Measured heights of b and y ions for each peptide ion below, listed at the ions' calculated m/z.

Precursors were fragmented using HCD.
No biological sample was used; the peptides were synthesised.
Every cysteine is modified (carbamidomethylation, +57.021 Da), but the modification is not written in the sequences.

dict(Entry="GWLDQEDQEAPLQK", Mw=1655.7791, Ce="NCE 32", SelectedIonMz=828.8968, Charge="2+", mz=[147.113, 244.108, 275.171, 388.255, 472.219, 485.308, 556.345, 600.278, 685.388, 729.320, 813.446, 928.473, 1057.516, 1185.575, 1300.602, 1413.686], ab=[6, 84, 14, 5, 4, 100, 27, 2, 8, 3, 7, 15, 13, 6, 18, 6], ion=["y(1)+", "b(2)+", "y(2)+", "y(3)+", "b(4)+", "y(4)+", "y(5)+", "b(5)+", "y(6)+", "b(6)+", "y(7)+", "y(8)+", "y(9)+", "y(10)+", "y(11)+", "y(12)+"])

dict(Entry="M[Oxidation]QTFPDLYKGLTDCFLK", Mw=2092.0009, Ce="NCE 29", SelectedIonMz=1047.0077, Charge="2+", mz=[147.113, 260.197, 276.101, 377.149, 407.265, 524.217, 567.296, 783.371, 785.403, 858.937, 896.455, 909.461, 953.476, 1081.571, 1244.634, 1357.718, 1472.745, 1526.720, 1569.798, 1716.867, 1817.914], ab=[9, 6, 41, 27, 6, 7, 20, 13, 25, 13, 5, 18, 32, 22, 23, 12, 9, 5, 100, 11, 12], ion=["y(1)+", "y(2)+", "b(2)+", "b(3)+", "y(3)+", "b(4)+", "y(4)+", "y(6)+", "y(13)++", "y(14)++", "y(7)+", "y(15)++", "y(8)+", "y(9)+", "y(10)+", "y(11)+", "y(12)+", "b(13)+", "y(13)+", "y(14)+", "y(15)+"])

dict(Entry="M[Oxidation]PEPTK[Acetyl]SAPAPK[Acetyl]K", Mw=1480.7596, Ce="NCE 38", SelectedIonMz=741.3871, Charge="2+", mz=[147.113, 245.095, 317.218, 374.138, 414.271, 485.308, 554.822, 582.361, 653.398, 667.869, 740.430, 900.413, 910.536, 1011.583, 1108.636, 1237.679], ab=[9, 33, 11, 43, 100, 4, 26, 47, 12, 4, 19, 3, 8, 7, 50, 5], ion=["y(1)+", "b(2)+", "y(2)+", "b(3)+", "y(3)+", "y(4)+", "y(10)++", "y(5)+", "y(6)+", "y(12)++", "y(7)+", "b(8)+", "y(8)+", "y(9)+", "y(10)+", "y(11)+"])

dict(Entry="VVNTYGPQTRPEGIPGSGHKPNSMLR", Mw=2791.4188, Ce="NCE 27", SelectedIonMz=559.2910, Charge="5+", mz=[175.119, 199.144, 313.187, 359.189, 376.198, 414.235, 423.237, 427.556, 491.766, 520.277, 558.793, 559.623, 563.793, 577.298, 592.304, 634.320, 640.830, 645.339, 688.025, 700.352, 717.371, 720.376, 725.883, 739.383, 756.894, 793.738, 827.420, 838.930, 845.466], ab=[2, 25, 6, 4, 2, 5, 3, 100, 2, 3, 3, 6, 7, 2, 21, 2, 63, 37, 4, 4, 18, 21, 2, 63, 1, 37, 4, 2, 2], ion=["y(1)+", "b(2)+", "b(3)+", "y(6)++", "y(10)+++", "b(4)+", "y(7)++", "y(12)+++", "y(8)++", "y(9)++", "b(10)++", "y(16)+++", "y(10)++", "b(5)+", "y(11)++", "b(6)+", "y(12)++", "y(18)+++", "y(19)+++", "b(13)++", "y(6)+", "y(20)+++", "y(14)++", "y(21)+++", "b(14)++", "y(22)+++", "y(23)+++", "y(16)++", "y(7)+"])

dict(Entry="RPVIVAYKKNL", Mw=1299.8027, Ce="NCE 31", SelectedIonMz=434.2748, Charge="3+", mz=[132.102, 246.145, 254.161, 283.195, 318.713, 333.203, 353.230, 368.721, 374.240, 418.255, 466.314, 502.335, 524.332, 528.340, 565.382, 585.361, 636.419, 665.398, 736.435, 799.482, 835.504, 927.577], ab=[5, 3, 5, 3, 2, 7, 58, 11, 18, 7, 100, 17, 1, 8, 30, 7, 13, 17, 22, 6, 6, 5], ion=["y(1)+", "y(2)+", "b(2)+", "b(5)++", "b(6)++", "y(5)++", "b(3)+", "y(6)++", "y(3)+", "y(7)++", "b(4)+", "y(4)+", "y(9)++", "b(9)++", "b(5)+", "b(10)++", "b(6)+", "y(5)+", "y(6)+", "b(7)+", "y(7)+", "b(8)+"])

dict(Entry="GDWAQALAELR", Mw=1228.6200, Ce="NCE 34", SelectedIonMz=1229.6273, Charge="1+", mz=[175.119, 288.203, 359.135, 430.172, 488.283, 558.231, 629.268, 742.352, 871.500, 1057.579], ab=[30, 31, 13, 12, 7, 7, 16, 7, 8, 100], ion=["y(1)+", "y(2)+", "b(3)+", "b(4)+", "y(4)+", "b(5)+", "b(6)+", "b(7)+", "y(8)+", "y(9)+"])

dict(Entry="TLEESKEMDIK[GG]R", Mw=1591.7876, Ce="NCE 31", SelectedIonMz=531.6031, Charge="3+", mz=[175.119, 215.139, 344.182, 417.257, 517.277, 530.341, 560.793, 625.314, 645.368, 689.835, 746.377, 776.408, 817.394, 905.451, 1033.546, 1120.578], ab=[7, 24, 2, 7, 6, 9, 24, 17, 10, 100, 22, 14, 1, 19, 2, 3], ion=["y(1)+", "b(2)+", "b(3)+", "y(2)+", "y(7)++", "y(3)+", "y(8)++", "y(9)++", "y(4)+", "y(10)++", "y(11)++", "y(5)+", "b(7)+", "y(6)+", "y(7)+", "y(8)+"])

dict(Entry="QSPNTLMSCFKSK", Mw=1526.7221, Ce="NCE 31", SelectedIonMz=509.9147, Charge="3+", mz=[147.113, 216.098, 234.145, 255.158, 313.151, 335.173, 362.240, 378.689, 444.209, 500.751, 509.308, 528.241, 551.275, 608.297, 641.325, 656.823, 669.339, 700.339, 756.371, 887.411, 1000.495, 1101.543, 1215.586], ab=[26, 24, 37, 3, 21, 6, 14, 26, 33, 19, 41, 10, 20, 23, 6, 50, 26, 15, 100, 78, 11, 9, 6], ion=["y(1)+", "b(2)+", "y(2)+", "y(4)++", "b(3)+", "y(5)++", "y(3)+", "y(6)++", "y(7)++", "y(8)++", "y(4)+", "b(5)+", "y(9)++", "y(10)++", "b(6)+", "y(11)++", "y(5)+", "y(12)++", "y(6)+", "y(7)+", "y(8)+", "y(9)+", "y(10)+"])

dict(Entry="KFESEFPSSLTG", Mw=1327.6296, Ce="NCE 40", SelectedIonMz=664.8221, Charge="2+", mz=[177.087, 276.171, 290.171, 405.213, 492.245, 561.288, 621.288, 708.356, 768.356, 837.399, 952.441, 1039.473, 1152.557], ab=[100, 11, 3, 15, 7, 6, 29, 2, 75, 3, 5, 11, 2], ion=["y(2)+", "b(2)+", "y(3)+", "b(3)+", "b(4)+", "y(6)+", "b(5)+", "y(7)+", "b(6)+", "y(8)+", "b(8)+", "b(9)+", "b(10)+"])

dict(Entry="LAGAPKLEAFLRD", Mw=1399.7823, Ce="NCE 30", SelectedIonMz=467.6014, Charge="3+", mz=[185.128, 242.150, 290.146, 403.230, 496.282, 538.335, 544.809, 550.298, 580.327, 608.838, 621.336, 644.356, 750.378, 863.462, 991.557, 1088.610], ab=[23, 8, 3, 6, 12, 4, 100, 10, 9, 77, 18, 85, 29, 41, 8, 6], ion=["b(2)+", "b(3)+", "y(2)+", "y(3)+", "y(8)++", "b(6)+", "y(9)++", "y(4)+", "y(10)++", "y(11)++", "y(5)+", "y(12)++", "y(6)+", "y(7)+", "y(8)+", "y(9)+"])

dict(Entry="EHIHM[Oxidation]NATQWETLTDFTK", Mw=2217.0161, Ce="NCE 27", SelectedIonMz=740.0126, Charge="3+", mz=[147.113, 248.160, 267.109, 332.647, 362.697, 380.193, 389.669, 395.229, 425.187, 475.711, 510.256, 517.252, 539.740, 570.782, 611.304, 632.780, 634.812, 664.287, 685.335, 697.301, 724.388, 747.825, 804.367, 825.435, 849.367, 851.393, 912.404, 919.923, 950.415, 954.478, 976.465, 1036.463, 1078.474, 1140.557, 1264.553, 1268.616, 1369.663, 1393.595], ab=[9, 10, 16, 1, 2, 9, 20, 15, 40, 27, 17, 10, 49, 9, 50, 26, 3, 5, 2, 25, 37, 9, 4, 100, 17, 3, 4, 2, 16, 76, 4, 2, 32, 75, 6, 17, 8, 2], ion=["y(1)+", "y(2)+", "b(2)+", "b(5)++", "y(6)++", "b(3)+", "b(6)++", "y(3)+", "b(7)++", "b(8)++", "y(4)+", "b(4)+", "b(9)++", "y(9)++", "y(5)+", "b(10)++", "y(10)++", "b(5)+", "y(11)++", "b(11)++", "y(6)+", "b(12)++", "b(13)++", "y(7)+", "b(7)+", "y(14)++", "b(15)++", "y(15)++", "b(8)+", "y(8)+", "y(16)++", "b(17)++", "b(9)+", "y(9)+", "b(10)+", "y(10)+", "y(11)+", "b(11)+"])

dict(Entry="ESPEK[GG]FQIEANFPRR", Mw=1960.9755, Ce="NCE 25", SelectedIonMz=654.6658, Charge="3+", mz=[217.082, 380.714, 445.236, 501.778, 565.807, 639.341, 760.421, 824.931, 873.458], ab=[14, 14, 14, 14, 29, 100, 43, 24, 100], ion=["b(2)+", "y(6)++", "y(7)++", "y(8)++", "y(9)++", "y(10)++", "y(6)+", "y(12)++", "y(13)++"])

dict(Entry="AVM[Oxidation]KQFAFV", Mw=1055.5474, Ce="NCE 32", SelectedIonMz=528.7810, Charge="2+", mz=[118.086, 171.113, 265.155, 318.148, 361.189, 396.707, 446.243, 493.262, 574.302, 611.319, 721.370, 739.414, 792.407, 886.449, 939.476], ab=[38, 26, 100, 20, 9, 9, 6, 7, 15, 6, 24, 22, 66, 25, 16], ion=["y(1)+", "b(2)+", "y(2)+", "b(3)+", "b(6)++", "b(7)++", "b(4)+", "y(8)++", "b(5)+", "y(5)+", "b(6)+", "y(6)+", "b(7)+", "y(7)+", "b(8)+"])